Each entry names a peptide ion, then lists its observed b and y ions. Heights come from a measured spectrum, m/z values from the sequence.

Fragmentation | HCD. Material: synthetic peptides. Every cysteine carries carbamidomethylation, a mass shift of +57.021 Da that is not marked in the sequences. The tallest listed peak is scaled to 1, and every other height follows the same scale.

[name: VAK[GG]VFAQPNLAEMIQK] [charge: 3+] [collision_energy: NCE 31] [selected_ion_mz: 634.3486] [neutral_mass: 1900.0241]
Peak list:
147.113 (rel. 0.16) = y1
171.113 (rel. 0.20) = b2
275.171 (rel. 0.16) = y2
365.716 (rel. 0.14) = b6^2
388.255 (rel. 0.15) = y3
413.251 (rel. 0.35) = b3
429.745 (rel. 0.04) = b7^2
512.319 (rel. 0.20) = b4
519.296 (rel. 0.21) = y4
522.281 (rel. 0.92) = y9^2
591.835 (rel. 0.06) = b10^2
648.339 (rel. 0.37) = y5
659.388 (rel. 0.21) = b5
719.376 (rel. 0.79) = y6
730.425 (rel. 0.35) = b6
832.460 (rel. 0.43) = y7
858.483 (rel. 0.49) = b7
865.967 (rel. 0.07) = y14^2
946.503 (rel. 0.27) = y8
1043.555 (rel. 1.00) = y9
1069.579 (rel. 0.08) = b9

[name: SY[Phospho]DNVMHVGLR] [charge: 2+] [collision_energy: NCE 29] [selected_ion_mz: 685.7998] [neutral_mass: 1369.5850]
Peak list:
175.119 (rel. 0.32) = y1
288.203 (rel. 0.05) = y2
331.069 (rel. 0.26) = b2
345.224 (rel. 0.54) = y3
444.293 (rel. 0.37) = y4
446.096 (rel. 0.23) = b3
463.255 (rel. 0.08) = y8^2
520.769 (rel. 0.06) = y9^2
560.139 (rel. 0.32) = b4
581.352 (rel. 0.71) = y5
659.207 (rel. 0.22) = b5
712.392 (rel. 1.00) = y6
811.461 (rel. 0.21) = y7
925.504 (rel. 0.19) = y8
927.307 (rel. 0.10) = b7
1026.375 (rel. 0.20) = b8

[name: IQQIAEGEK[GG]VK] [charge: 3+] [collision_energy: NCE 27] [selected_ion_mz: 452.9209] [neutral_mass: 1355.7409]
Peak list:
147.113 (rel. 0.14) = y1
242.150 (rel. 0.44) = b2
244.663 (rel. 0.01) = y3^2
246.181 (rel. 0.17) = y2
309.184 (rel. 0.09) = y4^2
337.695 (rel. 0.11) = y5^2
370.208 (rel. 0.65) = b3
402.217 (rel. 0.03) = y6^2
437.735 (rel. 0.06) = y7^2
483.293 (rel. 0.55) = b4
488.319 (rel. 0.35) = y3
494.277 (rel. 0.02) = y8^2
554.330 (rel. 0.24) = b5
558.306 (rel. 0.02) = y9^2
617.362 (rel. 0.27) = y4
674.383 (rel. 1.00) = y5
683.372 (rel. 0.02) = b6
740.394 (rel. 0.03) = b7
803.426 (rel. 0.52) = y6
874.463 (rel. 0.23) = y7
987.547 (rel. 0.04) = y8

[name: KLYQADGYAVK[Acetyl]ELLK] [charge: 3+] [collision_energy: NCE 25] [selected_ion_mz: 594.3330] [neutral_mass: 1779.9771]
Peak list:
147.113 (rel. 0.17) = y1
242.186 (rel. 0.04) = b2
260.197 (rel. 0.15) = y2
267.158 (rel. 0.01) = b4^2
336.718 (rel. 0.09) = y5^2
360.190 (rel. 0.02) = b6^2
373.281 (rel. 0.05) = y3
386.252 (rel. 0.38) = y6^2
388.701 (rel. 0.05) = b7^2
405.250 (rel. 0.05) = b3
421.771 (rel. 0.36) = y7^2
470.232 (rel. 0.08) = b8^2
502.324 (rel. 0.21) = y4
503.303 (rel. 0.07) = y8^2
505.751 (rel. 0.10) = b9^2
531.813 (rel. 0.01) = y9^2
533.308 (rel. 0.08) = b4
604.345 (rel. 0.06) = b5
640.338 (rel. 0.06) = b11^2
672.429 (rel. 1.00) = y5
704.859 (rel. 0.14) = b12^2
719.372 (rel. 0.12) = b6
761.401 (rel. 0.06) = b13^2
771.497 (rel. 0.94) = y6
776.394 (rel. 0.61) = b7
817.943 (rel. 0.01) = b14^2
842.535 (rel. 0.83) = y7
939.457 (rel. 0.58) = b8
1005.598 (rel. 0.04) = y8
1010.494 (rel. 0.49) = b9
1062.619 (rel. 0.05) = y9
1109.563 (rel. 0.10) = b10
1177.646 (rel. 0.01) = y10
1408.711 (rel. 0.02) = b12

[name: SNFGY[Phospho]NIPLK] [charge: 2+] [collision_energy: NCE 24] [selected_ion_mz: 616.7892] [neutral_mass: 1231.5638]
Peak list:
147.113 (rel. 0.10) = y1
202.082 (rel. 0.66) = b2
260.197 (rel. 0.04) = y2
349.151 (rel. 0.16) = b3
357.250 (rel. 0.89) = y3
406.172 (rel. 0.02) = b4
442.717 (rel. 0.03) = y7^2
470.334 (rel. 0.06) = y4
516.252 (rel. 1.00) = y8^2
573.273 (rel. 0.08) = y9^2
584.377 (rel. 0.08) = y5
649.202 (rel. 0.03) = b5
763.245 (rel. 0.04) = b6
827.406 (rel. 0.15) = y6
876.329 (rel. 0.20) = b7
884.428 (rel. 0.76) = y7
1031.496 (rel. 0.49) = y8
1086.466 (rel. 0.02) = b9

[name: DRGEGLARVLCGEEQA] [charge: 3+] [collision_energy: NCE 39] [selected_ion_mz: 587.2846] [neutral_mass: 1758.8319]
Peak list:
218.114 (rel. 0.08) = y2
272.135 (rel. 0.08) = b2
428.225 (rel. 0.28) = b8^2
458.199 (rel. 0.07) = b4
477.759 (rel. 0.13) = b9^2
515.221 (rel. 0.06) = b5
534.301 (rel. 0.32) = b10^2
614.317 (rel. 0.22) = b11^2
628.305 (rel. 0.08) = b6
642.828 (rel. 0.46) = b12^2
699.342 (rel. 0.09) = b7
707.349 (rel. 1.00) = b13^2
771.870 (rel. 0.40) = b14^2
835.899 (rel. 0.04) = b15^2

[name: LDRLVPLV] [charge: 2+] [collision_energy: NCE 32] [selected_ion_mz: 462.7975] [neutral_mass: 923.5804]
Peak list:
118.086 (rel. 0.23) = y1
231.170 (rel. 0.06) = y2
299.190 (rel. 0.04) = b5^2
328.223 (rel. 0.18) = y3
347.716 (rel. 0.36) = b6^2
385.219 (rel. 0.10) = b3
498.303 (rel. 0.15) = b4
597.372 (rel. 1.00) = b5
694.425 (rel. 0.04) = b6
807.509 (rel. 0.36) = b7
811.504 (rel. 0.01) = y7

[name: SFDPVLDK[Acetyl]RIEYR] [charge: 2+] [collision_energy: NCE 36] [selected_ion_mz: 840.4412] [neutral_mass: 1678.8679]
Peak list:
175.119 (rel. 0.12) = y1
235.108 (rel. 0.02) = b2
338.182 (rel. 0.30) = y2
350.135 (rel. 0.06) = b3
453.761 (rel. 0.43) = y6^2
467.225 (rel. 0.02) = y3
511.275 (rel. 0.02) = y7^2
546.256 (rel. 0.02) = b5
580.309 (rel. 0.02) = y4
665.878 (rel. 1.00) = y10^2
1342.700 (rel. 0.02) = b11

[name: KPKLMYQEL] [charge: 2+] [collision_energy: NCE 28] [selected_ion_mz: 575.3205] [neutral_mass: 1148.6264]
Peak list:
132.102 (rel. 0.39) = y1
226.155 (rel. 0.39) = b2
261.145 (rel. 0.15) = y2
389.203 (rel. 0.13) = y3
445.252 (rel. 0.32) = b7^2
467.334 (rel. 0.14) = b4
509.773 (rel. 0.75) = b8^2
598.375 (rel. 0.25) = b5
761.438 (rel. 0.49) = b6
889.496 (rel. 1.00) = b7
924.486 (rel. 0.14) = y7
1018.539 (rel. 0.37) = b8
1021.539 (rel. 0.45) = y8

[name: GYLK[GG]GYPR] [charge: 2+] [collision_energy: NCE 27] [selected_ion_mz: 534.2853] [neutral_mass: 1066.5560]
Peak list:
175.119 (rel. 0.05) = y1
221.092 (rel. 0.27) = b2
272.172 (rel. 0.37) = y2
334.176 (rel. 0.12) = b3
367.701 (rel. 0.16) = y5^2
424.243 (rel. 0.80) = y6^2
435.235 (rel. 0.11) = y3
492.257 (rel. 1.00) = y4
505.775 (rel. 0.21) = y7^2
576.314 (rel. 0.24) = b4
633.336 (rel. 0.04) = b5
734.394 (rel. 0.67) = y5
796.399 (rel. 0.13) = b6
847.478 (rel. 0.38) = y6
893.452 (rel. 0.02) = b7

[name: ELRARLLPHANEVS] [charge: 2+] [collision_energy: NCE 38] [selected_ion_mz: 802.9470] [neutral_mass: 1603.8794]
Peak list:
106.050 (rel. 0.03) = y1
205.118 (rel. 0.03) = y2
399.235 (rel. 0.19) = b3
426.774 (rel. 0.08) = b7^2
470.272 (rel. 0.05) = b4
475.301 (rel. 0.05) = b8^2
543.830 (rel. 0.39) = b9^2
579.349 (rel. 0.23) = b10^2
626.373 (rel. 0.09) = b5
636.370 (rel. 0.74) = b11^2
656.300 (rel. 0.14) = y6
681.884 (rel. 0.04) = y12^2
700.891 (rel. 1.00) = b12^2
738.426 (rel. 0.46) = y13^2
739.457 (rel. 0.07) = b6
750.426 (rel. 0.26) = b13^2
753.353 (rel. 0.22) = y7
852.541 (rel. 0.11) = b7
949.594 (rel. 0.04) = b8
1206.659 (rel. 0.11) = y11